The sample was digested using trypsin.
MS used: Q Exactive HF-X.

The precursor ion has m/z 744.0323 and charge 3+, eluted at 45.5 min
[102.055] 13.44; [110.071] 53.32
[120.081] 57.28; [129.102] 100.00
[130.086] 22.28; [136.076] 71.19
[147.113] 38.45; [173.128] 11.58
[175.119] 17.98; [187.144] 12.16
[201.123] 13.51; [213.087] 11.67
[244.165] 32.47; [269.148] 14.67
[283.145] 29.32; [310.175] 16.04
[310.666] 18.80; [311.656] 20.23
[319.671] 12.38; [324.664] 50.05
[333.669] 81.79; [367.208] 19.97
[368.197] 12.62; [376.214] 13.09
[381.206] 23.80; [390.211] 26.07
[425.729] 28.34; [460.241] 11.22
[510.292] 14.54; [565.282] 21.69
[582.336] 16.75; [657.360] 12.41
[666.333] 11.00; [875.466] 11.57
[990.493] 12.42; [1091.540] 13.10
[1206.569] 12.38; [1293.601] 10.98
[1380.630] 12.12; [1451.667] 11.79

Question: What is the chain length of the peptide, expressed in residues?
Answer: 20 residues.

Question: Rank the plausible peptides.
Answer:
1. RVDGHTLASSN(+0.98)TDFAFSLYK | 98%

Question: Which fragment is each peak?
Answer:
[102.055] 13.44 n/a; [110.071] 53.32 imm. H
[120.081] 57.28 b2-NH3++; [129.102] 100.00 y1-H2O+
[130.086] 22.28 y1-NH3+; [136.076] 71.19 imm. Y
[147.113] 38.45 y1+; [173.128] 11.58 int(SL-CO)
[175.119] 17.98 n/a; [187.144] 12.16 n/a
[201.123] 13.51 int(SL); [213.087] 11.67 n/a
[244.165] 32.47 n/a; [269.148] 14.67 n/a
[283.145] 29.32 b5++; [310.175] 16.04 y2+
[310.666] 18.80 n/a; [311.656] 20.23 n/a
[319.671] 12.38 n/a; [324.664] 50.05 b6-H2O++
[333.669] 81.79 b6++; [367.208] 19.97 n/a
[368.197] 12.62 n/a; [376.214] 13.09 n/a
[381.206] 23.80 b7-H2O++; [390.211] 26.07 b7++
[425.729] 28.34 b8++; [460.241] 11.22 b9-H2O++
[510.292] 14.54 y4+; [565.282] 21.69 b5+
[582.336] 16.75 n/a; [657.360] 12.41 y5+
[666.333] 11.00 b6+; [875.466] 11.57 y7+
[990.493] 12.42 y8+; [1091.540] 13.10 y9+
[1206.569] 12.38 y10+; [1293.601] 10.98 y11+
[1380.630] 12.12 y12+; [1451.667] 11.79 y13+